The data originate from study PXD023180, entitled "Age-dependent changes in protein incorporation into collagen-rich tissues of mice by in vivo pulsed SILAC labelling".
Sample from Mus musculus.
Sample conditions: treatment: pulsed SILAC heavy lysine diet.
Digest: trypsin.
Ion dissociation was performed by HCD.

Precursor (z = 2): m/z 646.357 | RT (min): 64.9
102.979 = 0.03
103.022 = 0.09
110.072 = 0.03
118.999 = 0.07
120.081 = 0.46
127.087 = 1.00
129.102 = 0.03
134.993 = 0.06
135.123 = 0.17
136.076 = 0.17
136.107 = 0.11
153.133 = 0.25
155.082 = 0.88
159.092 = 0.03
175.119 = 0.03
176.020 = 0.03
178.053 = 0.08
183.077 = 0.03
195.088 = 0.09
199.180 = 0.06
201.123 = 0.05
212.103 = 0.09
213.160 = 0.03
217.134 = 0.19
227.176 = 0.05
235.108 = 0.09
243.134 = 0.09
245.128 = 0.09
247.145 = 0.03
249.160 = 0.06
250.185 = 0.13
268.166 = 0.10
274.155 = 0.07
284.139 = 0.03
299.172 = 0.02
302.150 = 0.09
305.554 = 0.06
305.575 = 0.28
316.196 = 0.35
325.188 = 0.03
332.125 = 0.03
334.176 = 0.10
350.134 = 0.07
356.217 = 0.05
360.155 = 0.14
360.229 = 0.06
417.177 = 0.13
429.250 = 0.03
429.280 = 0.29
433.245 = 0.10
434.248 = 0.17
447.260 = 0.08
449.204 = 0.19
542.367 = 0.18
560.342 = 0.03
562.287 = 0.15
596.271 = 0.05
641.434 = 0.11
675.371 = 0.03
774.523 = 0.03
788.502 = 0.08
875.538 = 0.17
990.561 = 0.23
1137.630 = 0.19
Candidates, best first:
* GPFDSFVILYK(+6.02) [almost certain, 99%]
Chemical formula: C58[13C]6H92N12O16
Backbone bonds with an ion: 9 of 10
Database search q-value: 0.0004
Neutral mass: 1290.699 Da
Explained peaks:
- y1, 153.133
- y2, 316.196
- y3, 429.280
- y4, 542.367
- y5, 641.434
- y6, 788.502
- y7, 875.538
- y8, 990.561
- y9, 1137.630
- b2, 155.082
- b3, 302.150
- b4, 417.177
- y1-H2O, 135.123
- y1-NH3, 136.107
- y2-NH3, 299.172
- b3-H2O, 284.139
- a2, 127.087
- a3, 274.155
- internal IL-CO, 199.180
- internal VI, 213.160
- internal PF-CO, 217.134
- internal IL, 227.176
- internal SF, 235.108
- internal PF, 245.128
- internal FV, 247.145
- internal FDS-H2O, 332.125
- internal SFV, 334.176
- internal FDS, 350.134
- internal PFD, 360.155
- internal FVI, 360.229
- internal SFVI, 447.260
- internal DSFV, 449.204
- immonium F, 120.081
- immonium Y, 136.076